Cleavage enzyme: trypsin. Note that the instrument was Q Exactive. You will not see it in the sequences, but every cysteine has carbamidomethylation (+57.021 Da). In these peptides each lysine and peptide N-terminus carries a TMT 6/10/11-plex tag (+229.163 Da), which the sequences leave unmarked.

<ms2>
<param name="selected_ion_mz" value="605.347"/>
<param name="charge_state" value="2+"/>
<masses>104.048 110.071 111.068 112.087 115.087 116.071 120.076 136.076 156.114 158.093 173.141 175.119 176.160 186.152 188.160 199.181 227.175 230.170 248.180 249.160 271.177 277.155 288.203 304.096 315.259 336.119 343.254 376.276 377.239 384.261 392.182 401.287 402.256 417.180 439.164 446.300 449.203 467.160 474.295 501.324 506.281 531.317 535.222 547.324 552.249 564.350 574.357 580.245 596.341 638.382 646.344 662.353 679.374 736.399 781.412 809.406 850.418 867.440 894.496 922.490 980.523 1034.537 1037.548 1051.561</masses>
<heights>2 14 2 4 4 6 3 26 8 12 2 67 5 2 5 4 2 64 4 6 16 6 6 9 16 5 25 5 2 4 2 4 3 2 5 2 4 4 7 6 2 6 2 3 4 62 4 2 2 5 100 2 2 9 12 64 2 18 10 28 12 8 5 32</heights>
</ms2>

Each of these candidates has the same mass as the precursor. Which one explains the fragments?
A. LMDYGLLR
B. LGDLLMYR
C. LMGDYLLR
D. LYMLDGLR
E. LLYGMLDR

Answer: C
In terms of matched b and y ions, the counts are 9 for A, 3 for B, 13 for C, 5 for D and 3 for E.

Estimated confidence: 99%
Matched peaks: 175.119 is y1, 288.203 is y2, 401.287 is y3, 564.350 is y4, 679.374 is y5, 736.399 is y6, 867.440 is y7, 343.254 is b1, 474.295 is b2, 531.317 is b3, 646.344 is b4, 809.406 is b5, 922.490 is b6, 158.093 is y1-17, 271.177 is y2-17, 384.261 is y3-17, 547.324 is y4-17, 662.353 is y5-17, 850.418 is y7-17, 315.259 is a1, 446.300 is a2, 781.412 is a5, 894.496 is a6, 596.341 is precursor-18(2+), 199.181 is int. LL-28, 227.175 is int. LL, 249.160 is int. YL-28, 277.155 is int. YL, 304.096 is int. MGD, 336.119 is int. GDY, 392.182 is int. DYL, 449.203 is int. GDYL, 467.160 is int. MGDY, 112.087 is imm(R-17), 136.076 is imm(Y), 230.170 is intact tag